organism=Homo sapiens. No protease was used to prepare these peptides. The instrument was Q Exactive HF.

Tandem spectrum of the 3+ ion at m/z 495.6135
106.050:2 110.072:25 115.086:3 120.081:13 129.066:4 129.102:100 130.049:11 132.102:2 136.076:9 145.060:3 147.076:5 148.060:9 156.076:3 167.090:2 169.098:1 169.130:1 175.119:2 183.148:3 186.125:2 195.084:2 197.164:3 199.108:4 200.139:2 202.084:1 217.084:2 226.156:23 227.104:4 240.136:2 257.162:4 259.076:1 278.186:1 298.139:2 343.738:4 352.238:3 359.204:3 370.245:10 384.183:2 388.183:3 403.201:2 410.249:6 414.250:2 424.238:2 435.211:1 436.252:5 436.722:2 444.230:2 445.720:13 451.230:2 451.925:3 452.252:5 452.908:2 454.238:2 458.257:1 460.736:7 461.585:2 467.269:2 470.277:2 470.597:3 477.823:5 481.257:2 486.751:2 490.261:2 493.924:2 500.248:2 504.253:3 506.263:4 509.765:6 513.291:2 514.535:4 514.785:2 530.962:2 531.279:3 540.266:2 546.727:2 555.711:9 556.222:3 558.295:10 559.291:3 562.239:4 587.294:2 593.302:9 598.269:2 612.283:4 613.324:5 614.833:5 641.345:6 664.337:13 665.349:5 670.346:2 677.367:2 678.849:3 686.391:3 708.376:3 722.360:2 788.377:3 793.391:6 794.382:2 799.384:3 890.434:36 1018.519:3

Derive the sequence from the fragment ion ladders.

At charge 3+, a precursor m/z of 495.6135 gives a neutral mass of 1483.819 Da.

y series, reading in from the C-terminus, initial value water plus a proton (19.018):
y1 175.119: +156.101 = R
y3 359.204: +184.085 = a gap (could be P + S, in either order)
y4 506.263: +147.059 = F
y5 593.302: +87.039 = S
y6 664.337: +71.035 = A
y7 793.391: +129.054 = E
y8 890.434: +97.043 = P
y9 1018.519: +128.085 = K
Remainder from the last y ion to MH+: 466.31 = a gap that this step does not resolve

Starting from a proton (1.007), the b series reads from the N-terminus:
b 129.066: +128.059 = a gap (could be Q, or A + G, in either order)
b 257.162: +128.096 = K
b 370.245: +113.083 = L/I

Between the cleavages of b 370.245 and y 1018.519, by the precursor mass: 97.07 = P

From these steps alone: {128.059}KLPKPEASF{184.085}R. Read L as L or I.

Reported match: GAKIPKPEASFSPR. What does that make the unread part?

GA weighs 128.059, for the gap of 128.059.
SP weighs 184.085, for the gap of 184.085.
Whole peptide: calculated 1483.815 Da, measured 1483.819.

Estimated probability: 99%
Annotation: 175.119 (y1), 359.204 (y3), 506.263 (y4), 593.302 (y5), 664.337 (y6), 793.391 (y7), 890.434 (y8), 445.720 (y8++), 1018.519 (y9), 509.765 (y9++), 558.295 (y10++), 614.833 (y11++), 129.066 (b2), 257.162 (b3), 370.245 (b4), 388.183 (y7-H2O++), 436.722 (y8-H2O++), 240.136 (b3-NH3), 120.081 (b3-H2O++), 352.238 (b4-H2O), 298.139 (internal-PEA), 452.252 (internal-PKPE)